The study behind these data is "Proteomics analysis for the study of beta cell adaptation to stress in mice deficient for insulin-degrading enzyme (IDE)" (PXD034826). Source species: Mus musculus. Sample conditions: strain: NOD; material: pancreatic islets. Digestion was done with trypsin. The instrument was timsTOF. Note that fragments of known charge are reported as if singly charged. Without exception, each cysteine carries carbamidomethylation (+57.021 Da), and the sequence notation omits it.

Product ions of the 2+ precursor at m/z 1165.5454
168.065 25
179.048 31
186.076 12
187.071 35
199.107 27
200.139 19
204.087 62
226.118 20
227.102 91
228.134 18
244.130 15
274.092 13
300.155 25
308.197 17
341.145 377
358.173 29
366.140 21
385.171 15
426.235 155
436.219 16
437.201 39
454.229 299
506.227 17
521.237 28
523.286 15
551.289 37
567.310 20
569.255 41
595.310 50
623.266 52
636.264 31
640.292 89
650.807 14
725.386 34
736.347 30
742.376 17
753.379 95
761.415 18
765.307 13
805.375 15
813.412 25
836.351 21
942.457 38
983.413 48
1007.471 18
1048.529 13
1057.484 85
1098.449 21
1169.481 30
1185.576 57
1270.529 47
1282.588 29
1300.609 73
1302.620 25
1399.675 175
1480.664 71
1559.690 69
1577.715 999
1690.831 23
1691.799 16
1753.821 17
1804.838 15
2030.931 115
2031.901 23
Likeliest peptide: DAIPENLPPLTADFAEDKDVC
Posterior probability: 99%
Calculated mass: 2329.0784 Da
Error: -0.9 ppm
Intensity explained: 70%
Backbone bonds with an ion: 15 of 20
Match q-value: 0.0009
Protein's organism: Bos taurus
Specificity: one end was not made by the enzyme
What each peak is:
168.065 25 ?
179.048 31 y1
186.076 12 ?
187.071 35 b2
199.107 27 internal PE-CO
200.139 19 internal NL-CO
204.087 62 ?
226.118 20 ?
227.102 91 internal PE
228.134 18 internal NL
244.130 15 internal DK
274.092 13 ?
300.155 25 b3
308.197 17 internal LPP
341.145 377 internal PEN
358.173 29 ?
366.140 21 ?
385.171 15 ?
426.235 155 ?
436.219 16 ?
437.201 39 ?
454.229 299 internal IPEN
506.227 17 ?
521.237 28 y4
523.286 15 ?
551.289 37 ?
567.310 20 ?
569.255 41 ?
595.310 50 internal PPLTAD
623.266 52 b6-NH3
636.264 31 y5
640.292 89 b6
650.807 14 ?
725.386 34 a7
736.347 30 b7-NH3
742.376 17 ?
753.379 95 b7
761.415 18 ?
765.307 13 y6
805.375 15 ?
813.412 25 ?
836.351 21 y7
942.457 38 ?
983.413 48 y8
1007.471 18 ?
1048.529 13 ?
1057.484 85 ?
1098.449 21 y9
1169.481 30 y10
1185.576 57 ?
1270.529 47 y11
1282.588 29 ?
1300.609 73 ?
1302.620 25 ?
1399.675 175 ?
1480.664 71 y13
1559.690 69 y14-H2O
1577.715 999 y14
1690.831 23 ?
1691.799 16 ?
1753.821 17 ?
1804.838 15 y16
2030.931 115 y18
2031.901 23 ?